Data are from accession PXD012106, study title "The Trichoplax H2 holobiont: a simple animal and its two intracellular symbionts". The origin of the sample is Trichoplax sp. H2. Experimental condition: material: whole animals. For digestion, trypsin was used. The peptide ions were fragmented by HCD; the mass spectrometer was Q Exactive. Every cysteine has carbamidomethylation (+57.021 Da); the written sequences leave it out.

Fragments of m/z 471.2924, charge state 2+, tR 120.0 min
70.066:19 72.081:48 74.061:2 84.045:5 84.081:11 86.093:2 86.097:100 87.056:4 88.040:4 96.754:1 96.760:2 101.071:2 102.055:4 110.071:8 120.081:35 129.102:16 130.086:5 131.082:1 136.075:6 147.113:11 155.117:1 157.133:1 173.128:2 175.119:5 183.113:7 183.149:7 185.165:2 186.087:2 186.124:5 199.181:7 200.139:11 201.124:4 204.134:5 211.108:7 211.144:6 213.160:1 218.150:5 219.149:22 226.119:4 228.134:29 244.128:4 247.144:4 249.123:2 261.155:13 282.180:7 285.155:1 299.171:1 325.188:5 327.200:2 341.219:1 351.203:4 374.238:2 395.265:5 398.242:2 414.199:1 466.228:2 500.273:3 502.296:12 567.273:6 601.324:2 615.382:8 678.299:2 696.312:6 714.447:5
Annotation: 147.113 = y1 +K; 218.150 = y2 +A; 502.296 = y5 +ANV; 615.382 = y6 +I; 714.447 = y7 +V; 228.134 = b2 +LN; 327.200 = b3 +V; 129.102 = y1-H2O; 130.086 = y1-NH3; 201.124 = y2-NH3; 211.108 = b2-NH3; 200.139 = a2; 185.165 = internal VI-CO; 186.087 = internal AN; 213.160 = internal VI; 285.155 = internal ANV; 299.171 = internal IAN; 398.242 = internal NVIA; 72.081 = immonium V; 84.081 = immonium K-NH3; 86.097 = immonium L/I; 87.056 = immonium N
Sequences that fit:
- LNVIANVAK	99%
Modifications: none
Chemical formula: C42H76N12O12
Monoisotopic mass: 940.5706 Da
Cleavages seen: 5 of 8
Observed mass: 940.570 Da
Stretches of unproven order: L1-N2, A5-V7